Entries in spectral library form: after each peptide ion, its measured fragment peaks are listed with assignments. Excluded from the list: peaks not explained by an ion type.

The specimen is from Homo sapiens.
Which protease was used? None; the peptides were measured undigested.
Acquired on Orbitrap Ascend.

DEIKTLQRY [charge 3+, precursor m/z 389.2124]
BEGIN PEAKS
136.076:13 (Imm-Y)
217.082:48 (a2)
227.066:11 (b2-H2O)
245.077:20 (b2)
321.156:13 (y2-NH3)
338.182:39 (y2)
449.215:16 (y3-NH3)
466.240:42 (y3)
579.327:27 (y4)
680.373:100 (y5)
808.471:60 (y6)
END PEAKS
Confidence in the match: very high

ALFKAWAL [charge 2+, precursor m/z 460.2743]
BEGIN PEAKS
120.081:30 (Imm-F)
132.102:27 (y1)
157.134:80 (a2)
185.128:13 (b2)
203.139:18 (y2)
230.129:5 (int(AW-CO))
258.124:22 (int(AW))
276.171:22 (int(FK))
329.161:17 (int(AWA))
347.208:12 (int(FKA))
457.256:20 (int(KAWA))
513.318:8 (b5-H2O)
531.330:9 (b5)
533.288:25 (int(FKAW))
588.350:23 (y5)
689.415:6 (a6)
717.409:30 (b6)
735.420:100 (y6)
788.447:36 (b7)
END PEAKS
Confidence in the match: very high

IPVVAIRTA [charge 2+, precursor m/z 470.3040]
BEGIN PEAKS
183.149:14 (a2)
211.145:9 (b2)
296.197:7 (int(PVV))
310.213:5 (b3)
460.289:10 (y4)
531.326:37 (y5)
612.383:4 (y6-H2O)
630.394:100 (y6)
729.462:62 (y7)
826.518:97 (y8)
939.602:9 (precursor)
END PEAKS
Confidence in the match: very high

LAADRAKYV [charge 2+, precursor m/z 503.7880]
BEGIN PEAKS
136.076:15 (Imm-Y)
157.134:12 (a2)
185.128:6 (b2)
281.150:17 (y2)
636.382:4 (y5)
726.427:38 (b7)
751.411:7 (y6)
822.448:52 (y7)
861.494:15 (a8)
871.479:16 (b8-H2O)
889.495:46 (b8)
893.485:37 (y8)
1006.574:100 (precursor)
END PEAKS
Confidence in the match: very high

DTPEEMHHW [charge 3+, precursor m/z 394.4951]
BEGIN PEAKS
110.070:80 (Imm-H)
159.092:47 (Imm-W)
189.087:78 (a2)
199.108:41 (int(TP))
205.097:13 (y1)
217.082:18 (b2)
227.103:28 (int(PE))
275.125:17 (int(HH))
324.146:9 (y2-H2O)
342.156:69 (y2)
356.146:21 (int(PEE))
398.149:14 (int(EMH))
479.215:16 (y3)
535.208:9 (int(EMHH))
610.256:12 (y4)
624.245:34 (int(PEEMH))
721.288:8 (y5-H2O)
739.299:39 (y5)
850.335:59 (y6-H2O)
868.341:51 (y6)
965.393:100 (y7)
END PEAKS
Confidence in the match: very high

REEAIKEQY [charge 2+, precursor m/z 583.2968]
BEGIN PEAKS
136.076:2 (Imm-Y)
182.081:1 (y1)
292.130:2 (y2-H2O)
293.114:2 (y2-NH3)
419.725:2 (b7-H2O²⁺)
483.753:1 (b8-H2O²⁺)
484.250:2 (b8-NH3²⁺)
486.231:2 (b4)
567.278:2 (y4)
571.324:3 (a5)
599.315:11 (b5)
727.410:7 (b6)
828.459:1 (a7)
838.441:2 (b7-H2O)
856.451:9 (b7)
984.508:5 (b8)
1165.585:100 (precursor)
END PEAKS
Confidence in the match: very high